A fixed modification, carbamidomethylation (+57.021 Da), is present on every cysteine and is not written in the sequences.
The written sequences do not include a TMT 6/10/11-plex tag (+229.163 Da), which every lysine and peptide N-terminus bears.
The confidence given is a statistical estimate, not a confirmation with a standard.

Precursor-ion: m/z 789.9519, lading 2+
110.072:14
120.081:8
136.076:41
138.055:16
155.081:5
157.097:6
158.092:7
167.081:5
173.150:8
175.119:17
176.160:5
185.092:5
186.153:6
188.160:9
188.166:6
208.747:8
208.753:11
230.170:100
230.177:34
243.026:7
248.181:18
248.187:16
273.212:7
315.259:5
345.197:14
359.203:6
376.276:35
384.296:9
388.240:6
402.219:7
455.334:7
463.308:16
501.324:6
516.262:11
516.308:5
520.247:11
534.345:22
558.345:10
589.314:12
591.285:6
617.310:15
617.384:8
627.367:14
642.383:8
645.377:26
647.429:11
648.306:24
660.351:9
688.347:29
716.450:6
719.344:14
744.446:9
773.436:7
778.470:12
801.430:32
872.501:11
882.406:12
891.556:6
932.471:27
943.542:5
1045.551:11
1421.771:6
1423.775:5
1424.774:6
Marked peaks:
- 376.276: y1
- 463.308: y2
- 534.345: y3
- 647.429: y4
- 778.470: y5
- 891.556: y6
- 345.197: b1
- 402.219: b2
- 516.262: b3
- 617.310: b4
- 688.347: b5
- 801.430: b6
- 932.471: b7
- 1045.551: b8
- 589.314: a4
- 660.351: a5
- 773.436: a6
- 230.170: whole tag
Sequences that fit:
  DGNTALMIASK 99%
PTMs: only the fixed ones; Formula: C62[13C]8H121N15[15N]2O21S; Calculated mass: 1577.8853 Da; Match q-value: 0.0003; Protein match: Kinase D-interacting substrate of 220 kDa (KIDINS220, Q9ULH0); Organism: Homo sapiens; Precursor neutral mass: 1577.889 Da

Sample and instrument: organism=Homo sapiens. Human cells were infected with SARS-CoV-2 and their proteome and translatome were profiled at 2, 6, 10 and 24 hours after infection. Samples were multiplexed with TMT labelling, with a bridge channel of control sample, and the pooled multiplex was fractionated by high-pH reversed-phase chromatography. Sample conditions: run type: fraction series; material: cells; fraction: 5. Digest: trypsin. Setup: Q Exactive HF, HCD.